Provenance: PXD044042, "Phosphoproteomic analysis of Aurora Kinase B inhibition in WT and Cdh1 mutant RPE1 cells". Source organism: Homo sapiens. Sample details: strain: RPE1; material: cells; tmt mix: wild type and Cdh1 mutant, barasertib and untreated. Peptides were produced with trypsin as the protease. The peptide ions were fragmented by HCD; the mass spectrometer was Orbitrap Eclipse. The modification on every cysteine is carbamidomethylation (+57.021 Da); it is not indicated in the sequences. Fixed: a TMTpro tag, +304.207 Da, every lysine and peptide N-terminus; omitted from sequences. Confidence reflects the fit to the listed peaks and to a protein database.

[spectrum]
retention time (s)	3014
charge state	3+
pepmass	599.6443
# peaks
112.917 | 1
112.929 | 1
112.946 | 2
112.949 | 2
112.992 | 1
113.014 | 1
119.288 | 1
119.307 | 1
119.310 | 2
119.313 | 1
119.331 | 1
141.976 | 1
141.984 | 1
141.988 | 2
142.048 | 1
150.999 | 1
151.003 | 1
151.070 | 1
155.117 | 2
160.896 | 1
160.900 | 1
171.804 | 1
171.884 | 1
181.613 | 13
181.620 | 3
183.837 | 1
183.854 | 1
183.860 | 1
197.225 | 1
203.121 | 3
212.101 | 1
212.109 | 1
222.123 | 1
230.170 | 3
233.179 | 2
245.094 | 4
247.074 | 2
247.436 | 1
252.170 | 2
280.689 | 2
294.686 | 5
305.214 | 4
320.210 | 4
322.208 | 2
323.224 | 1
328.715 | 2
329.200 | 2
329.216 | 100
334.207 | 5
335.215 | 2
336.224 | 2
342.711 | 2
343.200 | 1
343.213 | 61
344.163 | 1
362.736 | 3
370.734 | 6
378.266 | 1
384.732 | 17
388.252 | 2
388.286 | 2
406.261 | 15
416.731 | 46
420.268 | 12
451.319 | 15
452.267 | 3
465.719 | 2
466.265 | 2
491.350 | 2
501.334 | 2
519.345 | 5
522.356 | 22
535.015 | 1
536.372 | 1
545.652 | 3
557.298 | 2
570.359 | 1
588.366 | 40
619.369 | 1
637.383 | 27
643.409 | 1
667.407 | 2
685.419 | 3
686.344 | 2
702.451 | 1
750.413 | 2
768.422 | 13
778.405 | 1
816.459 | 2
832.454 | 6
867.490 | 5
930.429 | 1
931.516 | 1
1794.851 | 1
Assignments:
ion	m/z
y(1) +K	451.319
y(2) +A	522.356
y(3) +D	637.383
y(4) +M	768.422
y(5) +V	867.490
b(1) +T	406.261
b(2) +I	519.345
b(3) +S[Phospho]	686.344
b(5) +PM[Oxidation]	930.429
y(3)-H2O	619.369
y(4)-H2O	750.413
b(2)-H2O	501.334
b(3)-H3PO4	588.366
b(4)-H3PO4	685.419
b(5)-H3PO4	832.454
b(6)-H3PO4	931.516
a(1)	378.266
a(2)	491.350
PM[Oxidation]V internal	344.163
tag ion	305.214
Proposed sequence: TIS[Phospho]PM[Oxidation]VMDAK, high, 99%
Mods: phosphorylation on S3 and oxidation on M5; Chemical formula: C62[13C]14H132N13[15N]4O25PS2; Precursor error: +0.0 ppm; Matched intensity: 31%; Cleavages seen: 8 of 9; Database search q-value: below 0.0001; Species: Homo sapiens; Residues whose order the peaks leave open: P4-M5